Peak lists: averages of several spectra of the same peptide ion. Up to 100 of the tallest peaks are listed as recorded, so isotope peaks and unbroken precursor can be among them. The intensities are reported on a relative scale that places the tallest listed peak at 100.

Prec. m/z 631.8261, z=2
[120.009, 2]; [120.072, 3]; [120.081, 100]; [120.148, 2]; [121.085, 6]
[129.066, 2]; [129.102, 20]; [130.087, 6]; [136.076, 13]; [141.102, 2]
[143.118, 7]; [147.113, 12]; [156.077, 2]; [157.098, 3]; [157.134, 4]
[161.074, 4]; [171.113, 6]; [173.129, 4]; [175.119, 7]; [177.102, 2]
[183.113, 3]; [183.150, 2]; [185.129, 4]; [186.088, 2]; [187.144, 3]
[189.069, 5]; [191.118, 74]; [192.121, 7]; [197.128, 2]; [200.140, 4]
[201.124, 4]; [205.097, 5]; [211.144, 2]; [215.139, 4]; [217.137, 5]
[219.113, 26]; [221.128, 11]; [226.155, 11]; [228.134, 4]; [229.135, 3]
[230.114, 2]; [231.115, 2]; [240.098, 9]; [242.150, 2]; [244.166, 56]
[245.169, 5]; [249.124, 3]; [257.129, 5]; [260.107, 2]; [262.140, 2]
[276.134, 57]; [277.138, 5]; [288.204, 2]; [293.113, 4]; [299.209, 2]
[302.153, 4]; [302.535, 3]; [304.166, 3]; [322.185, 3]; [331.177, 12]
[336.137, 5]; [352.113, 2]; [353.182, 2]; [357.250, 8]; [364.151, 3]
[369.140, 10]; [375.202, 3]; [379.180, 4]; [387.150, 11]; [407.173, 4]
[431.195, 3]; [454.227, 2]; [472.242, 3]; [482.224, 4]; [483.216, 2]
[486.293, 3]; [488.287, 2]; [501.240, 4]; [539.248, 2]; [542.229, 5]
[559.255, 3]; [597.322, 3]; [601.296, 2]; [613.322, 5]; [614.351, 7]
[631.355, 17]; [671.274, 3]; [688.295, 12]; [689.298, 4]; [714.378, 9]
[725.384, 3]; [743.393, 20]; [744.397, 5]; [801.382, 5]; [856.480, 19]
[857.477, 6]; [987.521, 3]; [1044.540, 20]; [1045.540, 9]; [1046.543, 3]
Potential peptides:
- AFGMIEQEIPK	high, 99%
PTMs: none; Matched intensity: 69%; Bond coverage: 9 of 10; Protein: Curved DNA-binding protein (cbpA, P36659); Protein's organism: Escherichia coli
Labelled peaks: 147.113 (y1) | 244.166 (y2) | 357.250 (y3) | 486.293 (y4) | 614.351 (y5) | 743.393 (y6) | 856.480 (y7) | 987.521 (y8) | 1044.540 (y9) | 219.113 (b2) | 276.134 (b3) | 407.173 (b4) | 129.102 (y1-H2O) | 130.087 (y1-NH3) | 226.155 (y2-H2O) | 597.322 (y5-NH3) | 725.384 (y6-H2O) | 191.118 (a2) | 379.180 (a4) | 161.074 (int. GM-CO) | 177.102 (int. FG-CO) | 183.150 (int. IP-CO) | 189.069 (int. GM) | 205.097 (int. FG) | 211.144 (int. IP) | 302.153 (int. GMI) | 336.137 (int. FGM) | 369.140 (int. EQE-H2O) | 387.150 (int. EQE) | 431.195 (int. GMIE) | 120.081 (imm(F)) | 121.085 (imm(F) 13C) | 192.121 (a2 13C) | 245.169 (y2 13C) | 277.138 (b3 13C) | 744.397 (y6 13C) | 857.477 (y7 13C) | 1045.540 (y9 13C) | 1046.543 (y9 13C2)

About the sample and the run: The sample is from Escherichia coli. MS/MS fragmentation: HCD.